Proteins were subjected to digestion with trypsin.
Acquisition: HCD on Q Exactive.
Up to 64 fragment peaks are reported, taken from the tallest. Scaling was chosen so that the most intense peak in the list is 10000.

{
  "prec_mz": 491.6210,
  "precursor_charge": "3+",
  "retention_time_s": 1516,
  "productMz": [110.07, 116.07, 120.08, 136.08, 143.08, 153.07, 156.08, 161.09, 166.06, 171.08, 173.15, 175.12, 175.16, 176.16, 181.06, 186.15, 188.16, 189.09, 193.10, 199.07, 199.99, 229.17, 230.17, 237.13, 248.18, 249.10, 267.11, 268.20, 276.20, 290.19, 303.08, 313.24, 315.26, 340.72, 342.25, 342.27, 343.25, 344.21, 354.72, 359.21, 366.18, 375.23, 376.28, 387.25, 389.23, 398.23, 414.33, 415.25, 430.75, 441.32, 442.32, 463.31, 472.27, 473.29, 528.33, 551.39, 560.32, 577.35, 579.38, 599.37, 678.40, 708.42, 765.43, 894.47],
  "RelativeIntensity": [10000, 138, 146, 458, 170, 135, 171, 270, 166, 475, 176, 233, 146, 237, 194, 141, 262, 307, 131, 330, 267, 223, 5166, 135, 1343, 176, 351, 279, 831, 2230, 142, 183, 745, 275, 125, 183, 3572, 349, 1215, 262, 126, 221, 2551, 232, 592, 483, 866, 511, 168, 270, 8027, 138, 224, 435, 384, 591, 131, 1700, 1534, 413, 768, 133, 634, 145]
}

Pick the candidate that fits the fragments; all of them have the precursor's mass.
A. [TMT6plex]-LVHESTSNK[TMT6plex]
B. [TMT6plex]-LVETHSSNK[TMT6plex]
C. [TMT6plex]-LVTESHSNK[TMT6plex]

A
b and y ions that find a matching peak: 12 for A, 4 for B and 4 for C.

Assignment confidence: 99%
Peak identities: 110.07 is imm(H), 161.09 is int. ST-CO, 171.08 is int. ST-H2O, 189.09 is int. ST, 230.17 is tag ion, 237.13 is int. VH, 249.10 is int. HE-H2O, 267.11 is int. HE, 290.19 is b3++, 315.26 is a1+, 343.25 is b1+, 354.72 is b4++, 366.18 is int. VHE, 376.28 is y1+, 389.23 is b5-H2O++, 398.23 is b5++, 414.33 is a2+, 442.32 is b2+, 473.29 is y2-NH3+, 551.39 is a3+, 560.32 is y3-NH3+, 577.35 is y3+, 579.38 is b3+, 678.40 is y4+, 708.42 is b4+, 765.43 is y5+, 894.47 is y6+